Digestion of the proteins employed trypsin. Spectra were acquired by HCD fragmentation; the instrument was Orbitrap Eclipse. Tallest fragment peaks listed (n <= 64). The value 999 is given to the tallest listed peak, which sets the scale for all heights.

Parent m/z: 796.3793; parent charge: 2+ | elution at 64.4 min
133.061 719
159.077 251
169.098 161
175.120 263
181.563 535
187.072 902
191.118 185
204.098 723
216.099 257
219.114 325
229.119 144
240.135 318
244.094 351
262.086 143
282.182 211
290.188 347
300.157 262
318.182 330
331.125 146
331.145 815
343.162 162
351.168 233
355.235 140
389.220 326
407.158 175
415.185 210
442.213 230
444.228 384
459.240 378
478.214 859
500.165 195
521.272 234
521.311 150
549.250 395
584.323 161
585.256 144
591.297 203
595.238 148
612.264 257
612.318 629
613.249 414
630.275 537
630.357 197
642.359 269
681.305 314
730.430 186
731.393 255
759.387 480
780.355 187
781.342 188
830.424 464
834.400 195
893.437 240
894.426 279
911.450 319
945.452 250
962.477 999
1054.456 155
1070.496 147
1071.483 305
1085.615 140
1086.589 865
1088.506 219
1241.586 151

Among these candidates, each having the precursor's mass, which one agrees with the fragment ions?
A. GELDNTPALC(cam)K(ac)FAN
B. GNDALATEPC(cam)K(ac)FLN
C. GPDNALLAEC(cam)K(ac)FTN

Choice A, GELDNTPALC(cam)K(ac)FAN. Number of matched b and y ions: 13 for A, 1 for B and 1 for C.

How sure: 0.99
Assignments:
y1: 133.061
a2: 159.077
b2: 187.072
y2: 204.098
internal PAL: 282.182
b3: 300.157
internal DNT: 331.125
internal LDN: 343.162
y3: 351.168
internal K(ac)FA: 389.220
b4: 415.185
internal PALC(cam): 442.213
internal LC(cam)K(ac): 444.228
internal C(cam)K(ac)F: 478.214
y4: 521.272
internal C(cam)K(ac)FA: 549.250
internal LC(cam)K(ac)F: 591.297
b6-H2O: 612.264
internal PALC(cam)K(ac): 612.318
b6-NH3: 613.249
b6: 630.275
y5: 681.305
internal PALC(cam)K(ac)F: 759.387
b8-H2O: 780.355
b8-NH3: 781.342
b9-H2O: 893.437
b9-NH3: 894.426
b9: 911.450
y8-NH3: 945.452
y8: 962.477
b10-NH3: 1054.456
b10: 1071.483
b11: 1241.586